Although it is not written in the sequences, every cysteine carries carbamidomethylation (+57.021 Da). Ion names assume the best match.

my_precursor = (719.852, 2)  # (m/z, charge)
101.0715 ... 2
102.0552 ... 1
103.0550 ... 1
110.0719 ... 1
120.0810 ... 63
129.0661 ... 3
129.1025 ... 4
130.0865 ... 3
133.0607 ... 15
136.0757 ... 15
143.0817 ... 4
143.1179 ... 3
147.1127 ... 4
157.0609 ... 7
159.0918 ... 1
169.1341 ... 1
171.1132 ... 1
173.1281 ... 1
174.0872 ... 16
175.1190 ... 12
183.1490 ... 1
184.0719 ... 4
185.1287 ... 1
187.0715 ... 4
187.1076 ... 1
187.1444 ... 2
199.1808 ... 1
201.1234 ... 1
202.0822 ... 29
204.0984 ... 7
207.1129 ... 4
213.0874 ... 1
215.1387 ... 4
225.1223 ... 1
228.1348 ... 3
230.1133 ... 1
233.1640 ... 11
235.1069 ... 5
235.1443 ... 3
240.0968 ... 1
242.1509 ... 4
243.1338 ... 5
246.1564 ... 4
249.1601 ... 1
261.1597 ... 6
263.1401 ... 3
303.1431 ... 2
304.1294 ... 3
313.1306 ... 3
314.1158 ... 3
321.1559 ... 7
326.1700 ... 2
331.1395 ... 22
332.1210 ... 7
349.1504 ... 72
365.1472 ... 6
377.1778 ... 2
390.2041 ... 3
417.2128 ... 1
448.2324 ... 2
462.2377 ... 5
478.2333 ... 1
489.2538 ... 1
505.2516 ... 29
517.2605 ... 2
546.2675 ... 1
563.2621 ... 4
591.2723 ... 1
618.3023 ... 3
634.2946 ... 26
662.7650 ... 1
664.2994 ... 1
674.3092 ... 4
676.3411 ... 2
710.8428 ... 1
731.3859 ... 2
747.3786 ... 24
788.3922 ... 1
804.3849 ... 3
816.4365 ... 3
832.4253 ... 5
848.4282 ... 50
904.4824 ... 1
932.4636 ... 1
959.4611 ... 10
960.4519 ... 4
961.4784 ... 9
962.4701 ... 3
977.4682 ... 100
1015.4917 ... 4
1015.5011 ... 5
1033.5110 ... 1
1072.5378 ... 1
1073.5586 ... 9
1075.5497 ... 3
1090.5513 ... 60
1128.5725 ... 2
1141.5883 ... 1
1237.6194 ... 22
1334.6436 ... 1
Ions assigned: 175.12 -> y1 +R | 246.16 -> y2 +A | 448.23 -> y3 +W(+15.99) | 505.25 -> y4 +G | 634.29 -> y5 +E | 747.38 -> y6 +L | 848.43 -> y7 +T | 977.47 -> y8 +E | 1090.55 -> y9 +I | 1237.62 -> y10 +F | 202.08 -> b2 +NS | 349.15 -> b3 +F | 462.24 -> b4 +I | 591.27 -> b5 +E | 959.46 -> y8-H2O | 1072.54 -> y9-H2O | 184.07 -> b2-H2O | 331.14 -> b3-H2O | 332.12 -> b3-NH3 | 674.31 -> b6-H2O | 174.09 -> a2 | 321.16 -> a3 | 710.84 -> prec-H2O^2 | 187.07 -> int. EG | 187.14 -> int. TL-CO | 207.11 -> int. SF-CO | 215.14 -> int. TL | 225.12 -> int. IE-H2O | 233.16 -> int. FI-CO | 235.11 -> int. SF | 243.13 -> int. IE | 261.16 -> int. FI | 390.20 -> int. FIE | 102.06 -> immonium E | 120.08 -> immonium F | 159.09 -> immonium W
Suggested sequence: NSFIETLEGW(+15.99)AR (prob. 90%)
Elemental formula: C64H95N17O21
Calculated monoisotopic mass: 1437.6888 Da
Bond coverage: 10 of 11
Stretches of unproven order: N1-S2

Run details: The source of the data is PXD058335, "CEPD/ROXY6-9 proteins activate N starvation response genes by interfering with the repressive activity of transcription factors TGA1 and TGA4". Sampled organism(s): Arabidopsis thaliana. Recorded for this sample: strain: Col-0; material: root; treatment: biotin 150 µM, 1 h; extract: streptavidin pull-down of biotinylated proteins. Proteins were cut into peptides with trypsin. Instrument: Q Exactive HF. Processing: isotope clusters collapsed and converted to charge 1; other peaks left as measured.